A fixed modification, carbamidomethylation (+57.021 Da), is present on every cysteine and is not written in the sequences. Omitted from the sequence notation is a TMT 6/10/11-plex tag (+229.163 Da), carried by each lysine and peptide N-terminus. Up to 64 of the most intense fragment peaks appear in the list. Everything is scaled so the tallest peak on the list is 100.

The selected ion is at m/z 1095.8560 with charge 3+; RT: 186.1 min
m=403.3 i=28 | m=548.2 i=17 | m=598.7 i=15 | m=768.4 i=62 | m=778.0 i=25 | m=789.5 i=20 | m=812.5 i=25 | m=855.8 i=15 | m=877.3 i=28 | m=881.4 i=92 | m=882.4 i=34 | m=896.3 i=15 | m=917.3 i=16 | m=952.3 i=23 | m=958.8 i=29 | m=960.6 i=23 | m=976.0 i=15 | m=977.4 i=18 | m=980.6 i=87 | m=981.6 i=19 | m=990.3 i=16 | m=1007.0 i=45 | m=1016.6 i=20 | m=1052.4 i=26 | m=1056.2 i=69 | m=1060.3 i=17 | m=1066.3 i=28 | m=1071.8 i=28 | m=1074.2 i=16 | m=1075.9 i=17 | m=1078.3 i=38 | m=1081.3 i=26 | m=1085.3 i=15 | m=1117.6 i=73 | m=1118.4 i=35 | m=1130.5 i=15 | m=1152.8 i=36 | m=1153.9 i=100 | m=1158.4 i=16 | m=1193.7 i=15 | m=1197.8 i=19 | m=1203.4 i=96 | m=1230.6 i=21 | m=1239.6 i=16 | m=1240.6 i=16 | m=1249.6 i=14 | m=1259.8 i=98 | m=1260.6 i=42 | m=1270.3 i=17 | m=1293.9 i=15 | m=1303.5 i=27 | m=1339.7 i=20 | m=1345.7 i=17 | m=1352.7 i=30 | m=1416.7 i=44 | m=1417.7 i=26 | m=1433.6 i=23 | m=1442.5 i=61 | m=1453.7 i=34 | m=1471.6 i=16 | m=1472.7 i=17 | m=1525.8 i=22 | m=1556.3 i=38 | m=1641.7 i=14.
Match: LSNEDNSYSVDTSEVADLHVISYDVER
Confidence: 99%
Mods: only the fixed ones | Elemental formula: C137[13C]4H218N35[15N]O54 | Monoisotopic mass: 3284.5524 Da | Share of listed intensity explained: 55% | Backbone bonds with an ion: 14 of 26 | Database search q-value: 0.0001 | Order taken from the database: L1-D5, N6-S9, V10-D11, T12-S13, E14-V15, Y23-D24, V25-E26
Assigned peaks: 403.3 = y3 +VER, 768.4 = y6 +SYD, 881.4 = y7 +I, 980.6 = y8 +V, 1117.6 = y9 +H, 1230.6 = y10 +L, 1345.7 = y11 +D, 1416.7 = y12 +A, 917.3 = y16++, 1249.6 = y22++, 1239.6 = b9, 1453.7 = b11 +VD, 1641.7 = b13 +TS, 1085.3 = b18++, 1153.9 = b19++ +H, 1203.4 = b20++ +V, 1259.8 = b21++ +I, 1303.5 = b22++ +S, 1442.5 = b24++ +YD, 1556.3 = b26++ +VE, 1240.6 = y22-H2O++, 812.5 = b13-H2O++, 882.4 = y7 isotope, 981.6 = y8 isotope, 1118.4 = y9 isotope, 1417.7 = y12 isotope

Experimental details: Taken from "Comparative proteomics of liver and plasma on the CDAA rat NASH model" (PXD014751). Sample species: Rattus norvegicus. Sample details: strain: Han Wistar (RjHan:WI); time: 12 weeks on diet; diet: CDAA and CSAA animals mixed in one TMT plex. For digestion, trypsin was used. The instrument was Orbitrap Fusion Lumos, and the fragmentation method was CID. Expect fragment mass errors of up to 0.5 m/z.